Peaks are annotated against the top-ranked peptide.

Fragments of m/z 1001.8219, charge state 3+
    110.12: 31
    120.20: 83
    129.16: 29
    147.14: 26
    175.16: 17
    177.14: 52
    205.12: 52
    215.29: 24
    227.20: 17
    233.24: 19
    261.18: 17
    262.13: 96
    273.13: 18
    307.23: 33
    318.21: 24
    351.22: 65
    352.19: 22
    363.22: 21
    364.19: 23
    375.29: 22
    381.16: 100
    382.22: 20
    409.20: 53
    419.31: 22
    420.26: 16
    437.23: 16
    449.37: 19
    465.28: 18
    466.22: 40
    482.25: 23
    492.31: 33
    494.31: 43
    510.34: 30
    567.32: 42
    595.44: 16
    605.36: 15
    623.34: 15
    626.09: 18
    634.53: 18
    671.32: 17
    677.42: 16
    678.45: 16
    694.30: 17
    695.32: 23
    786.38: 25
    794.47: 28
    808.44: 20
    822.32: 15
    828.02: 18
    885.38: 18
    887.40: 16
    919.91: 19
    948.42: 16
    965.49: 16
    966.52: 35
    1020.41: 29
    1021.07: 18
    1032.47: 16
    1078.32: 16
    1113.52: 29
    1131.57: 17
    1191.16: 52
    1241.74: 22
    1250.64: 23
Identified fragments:
110.12: H immonium
120.20: F immonium
129.16: y(1)-H2O
147.14: y(1)
177.14: a(2)
205.12: b(2)
233.24: y(4)++
262.13: b(3)
351.22: y(3)
352.19: y(3) isotope
381.16: a(4)
409.20: b(4)
465.28: y(4)
494.31: a(5)
605.36: b(6)-H2O
623.34: b(6)
694.30: y(6)
794.47: y(21)+++
885.38: b(24)+++
948.42: y(16)++ or y(9)-NH3
965.49: y(9)
1020.41: y(18)++ or b(18)++
1078.32: y(19)++
1191.16: y(21)++
1241.74: y(22)++
Top candidate: GFGFITPEDGSK[+58.0055]DVFVHFSAIQTNGFK
Conf.: 0.65
Lower-ranked matches: nothing close
Measured neutral mass: 3002.444 Da

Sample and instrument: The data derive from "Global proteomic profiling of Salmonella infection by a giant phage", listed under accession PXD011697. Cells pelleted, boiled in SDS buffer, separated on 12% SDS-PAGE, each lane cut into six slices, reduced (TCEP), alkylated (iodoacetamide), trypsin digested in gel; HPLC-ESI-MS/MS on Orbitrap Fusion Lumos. The sample: organism: Salmonella enterica serovar Typhimurium; material: cells; medium: M9CA medium with glucose. Enzymatic digestion was performed using trypsin. What were the spectra measured on? Orbitrap Fusion Lumos. Fragment masses are of low resolution, good to about 0.5 m/z.